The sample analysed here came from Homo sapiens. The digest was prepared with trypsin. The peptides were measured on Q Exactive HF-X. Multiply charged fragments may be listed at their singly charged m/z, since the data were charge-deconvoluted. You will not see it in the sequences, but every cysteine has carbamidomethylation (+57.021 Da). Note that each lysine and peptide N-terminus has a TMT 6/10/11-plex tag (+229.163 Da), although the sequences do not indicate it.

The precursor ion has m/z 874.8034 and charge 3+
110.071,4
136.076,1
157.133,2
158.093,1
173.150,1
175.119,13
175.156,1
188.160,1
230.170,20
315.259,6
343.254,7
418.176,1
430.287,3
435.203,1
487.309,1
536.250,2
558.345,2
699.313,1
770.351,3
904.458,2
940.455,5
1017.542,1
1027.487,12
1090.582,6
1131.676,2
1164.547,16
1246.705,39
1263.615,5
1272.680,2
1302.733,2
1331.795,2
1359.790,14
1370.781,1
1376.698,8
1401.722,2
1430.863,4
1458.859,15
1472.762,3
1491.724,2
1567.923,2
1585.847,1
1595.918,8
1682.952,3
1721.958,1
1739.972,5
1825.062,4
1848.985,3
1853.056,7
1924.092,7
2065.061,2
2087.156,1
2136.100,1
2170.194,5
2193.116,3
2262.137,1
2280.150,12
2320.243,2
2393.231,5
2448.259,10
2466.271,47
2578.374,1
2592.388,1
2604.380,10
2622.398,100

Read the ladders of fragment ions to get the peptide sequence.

Precursor at m/z 874.8034 and 3+, hence neutral mass 2621.388 Da.

We read the y series from the C-terminus, starting from water plus a proton (19.018):
y1 175.119: +156.101 = R
y3 435.203: +260.084 = possibly E + M
y4 536.250: +101.047 = T
y5 699.313: +163.063 = Y
y6 770.351: +71.038 = A
y8 940.455: +170.104 = possibly A + V, or G + L/I
y9 1027.487: +87.032 = S
y10 1164.547: +137.060 = H
y11 1263.615: +99.068 = V
y12 1376.698: +113.083 = L/I
y13 1491.724: +115.026 = D
y14 1848.985: +357.261 = K(+229.16)
y16 2065.061: +216.076 = possibly D + T, or E + S
y17 2136.100: +71.039 = A
y18 2193.116: +57.016 = G
y19 2280.150: +87.034 = S
Last y ion to MH+: 342.25 = L/I with the terminal +229.16

Take a proton (1.007) as the start and read the b series from the N-terminus:
b1 343.254: +342.247 = L/I with the terminal +229.16
b2 430.287: +87.033 = S
b3 487.309: +57.022 = G
b4 558.345: +71.036 = A
b? 1131.676: +573.331 = a gap, not read here
b? 1246.705: +115.029 = D
b? 1359.790: +113.085 = L/I
b? 1458.859: +99.069 = V
b? 1595.918: +137.059 = H
b? 1682.952: +87.034 = S
b? 1739.972: +57.020 = G
b? 1853.056: +113.084 = L/I
b? 1924.092: +71.036 = A
b? 2087.156: +163.064 = Y

From these steps alone: LSGA{216.076}KDLVHSGLAYT{260.084}R. Any L could be I.

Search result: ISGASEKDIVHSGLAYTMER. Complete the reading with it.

The gap of 216.076 is SE, calculated 216.075.
The gap of 260.084 is ME, calculated 260.083.
Peptide mass: 2621.389 Da (calculated).

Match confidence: 99%
Explained peaks: imm(H) at 110.071; imm(Y) at 136.076; y1-NH3 at 158.093; y1 at 175.119; intact tag at 230.170; a1 at 315.259; b1 at 343.254; y3-NH3 at 418.176; b2 at 430.287; y3 at 435.203; b3 at 487.309; y4 at 536.250; b4 at 558.345; y5 at 699.313; y6 at 770.351; y8 at 940.455; y9 at 1027.487; b7 at 1131.676; y10 at 1164.547; b8 at 1246.705; y11 at 1263.615; a9 at 1331.795; b9 at 1359.790; y12 at 1376.698; a10 at 1430.863; b10 at 1458.859; y13 at 1491.724; a11 at 1567.923; b11 at 1595.918; b12 at 1682.952; b13-H2O at 1721.958; b13 at 1739.972; a14 at 1825.062; y14 at 1848.985; b14 at 1853.056; b15 at 1924.092; y16 at 2065.061; b16 at 2087.156; y17 at 2136.100; b17-H2O at 2170.194; y18 at 2193.116; y19-H2O at 2262.137; y19 at 2280.150; prec at 2622.398